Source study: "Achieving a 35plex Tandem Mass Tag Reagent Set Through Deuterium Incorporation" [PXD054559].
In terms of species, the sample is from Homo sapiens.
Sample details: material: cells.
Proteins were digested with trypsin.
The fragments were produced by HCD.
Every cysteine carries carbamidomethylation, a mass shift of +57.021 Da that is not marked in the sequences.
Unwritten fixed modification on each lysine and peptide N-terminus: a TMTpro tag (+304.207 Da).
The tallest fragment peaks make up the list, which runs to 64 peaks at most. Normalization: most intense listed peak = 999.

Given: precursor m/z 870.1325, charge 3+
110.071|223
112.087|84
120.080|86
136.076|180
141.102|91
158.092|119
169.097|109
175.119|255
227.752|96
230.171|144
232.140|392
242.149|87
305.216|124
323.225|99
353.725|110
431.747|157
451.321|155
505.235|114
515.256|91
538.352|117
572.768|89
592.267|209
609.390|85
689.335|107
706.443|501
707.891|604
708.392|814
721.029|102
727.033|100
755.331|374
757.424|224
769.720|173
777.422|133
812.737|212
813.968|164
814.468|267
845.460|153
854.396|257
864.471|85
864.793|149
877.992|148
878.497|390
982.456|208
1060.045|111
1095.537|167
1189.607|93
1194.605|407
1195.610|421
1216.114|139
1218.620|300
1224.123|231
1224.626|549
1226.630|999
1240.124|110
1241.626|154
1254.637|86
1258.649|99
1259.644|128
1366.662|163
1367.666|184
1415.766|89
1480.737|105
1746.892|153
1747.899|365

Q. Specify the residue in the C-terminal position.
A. Arginine, R.

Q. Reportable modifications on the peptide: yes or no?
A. Nope.

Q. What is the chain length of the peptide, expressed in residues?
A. The peptide is 21 residues long.

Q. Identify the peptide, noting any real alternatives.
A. WSQRPAVIGDVLQVYSGSEGR 99%

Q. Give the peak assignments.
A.
y1 +R 175.119
y2 +G 232.140
y5 +GSE 505.235
y6 +S 592.267
y7 +Y 755.331
y8 +V 854.396
y9 +Q 982.456
y10 +L 1095.537
y11 +V 1194.605
y13 +GD 1366.662
y17 1746.892
b4 2+ 431.747
b10 2+ 707.891
b11 2+ +V 757.424
b12 2+ +L 813.968
b13 2+ +Q 877.992
y1-NH3 158.092
b4-NH3 845.460
immonium R-NH3 112.087
immonium Y 136.076
whole tag 305.216
b10 2+ isotope 708.392
b12 2+ isotope 814.468
y11 isotope 1195.610
y13 isotope 1367.666

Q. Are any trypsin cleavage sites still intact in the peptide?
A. None were missed.

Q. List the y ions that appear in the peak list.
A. y1, y2, y5, y6, y7, y8, y9, y10, y11, y13 and y17.

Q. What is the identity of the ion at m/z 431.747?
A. You are looking at b4 2+ at m/z 431.747, which corresponds to the first 4 residues (WSQR), charge 2+.